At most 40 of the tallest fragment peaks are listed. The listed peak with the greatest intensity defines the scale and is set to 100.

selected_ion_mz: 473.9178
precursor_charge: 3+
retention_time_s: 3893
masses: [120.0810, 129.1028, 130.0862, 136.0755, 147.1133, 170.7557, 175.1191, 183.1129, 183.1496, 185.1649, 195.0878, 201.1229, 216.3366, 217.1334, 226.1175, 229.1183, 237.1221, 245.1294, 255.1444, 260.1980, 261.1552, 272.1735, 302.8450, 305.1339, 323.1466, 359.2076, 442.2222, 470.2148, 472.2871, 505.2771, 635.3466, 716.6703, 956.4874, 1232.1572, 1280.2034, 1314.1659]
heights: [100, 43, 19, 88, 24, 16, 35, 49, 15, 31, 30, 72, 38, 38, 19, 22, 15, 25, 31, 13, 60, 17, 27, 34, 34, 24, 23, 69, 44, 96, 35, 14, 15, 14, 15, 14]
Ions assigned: y1 at 175.1191, y2 at 272.1735, y3 at 359.2076, y4 at 472.2871, y5 at 635.3466, b2 at 195.0878, b3 at 323.1466, b4 at 470.2148, y2-17 at 255.1444, b3-18 at 305.1339, a4 at 442.2222, internal-LS-18 at 183.1129, internal-LS at 201.1229, immonium F at 120.0810, immonium Y at 136.0755
Plausible peptides:
- HGQFITTYLSPR [almost certain]
Modified residues: none
Error: +0.6 ppm
Intensity explained: 54%
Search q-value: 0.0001
From protein: Phosphatidylserine decarboxylase proenzyme (psd, B4F1Z5)
Protein positions: 129-140
Order taken from the database: H1-G2, I5-T7

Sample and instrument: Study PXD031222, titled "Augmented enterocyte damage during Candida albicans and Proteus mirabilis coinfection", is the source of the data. Species listed for the study: Candida albicans and Proteus mirabilis HI4320. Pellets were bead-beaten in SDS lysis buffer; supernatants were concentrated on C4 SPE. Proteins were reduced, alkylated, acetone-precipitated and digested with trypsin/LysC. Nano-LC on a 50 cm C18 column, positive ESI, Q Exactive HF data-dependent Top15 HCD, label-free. The sample: strain: HI4320; medium: KBM cell culture medium; treatment: none (unconditioned medium); time: 5 h. The protein sample was treated with trypsin for digestion. Instrument used: Q Exactive HF.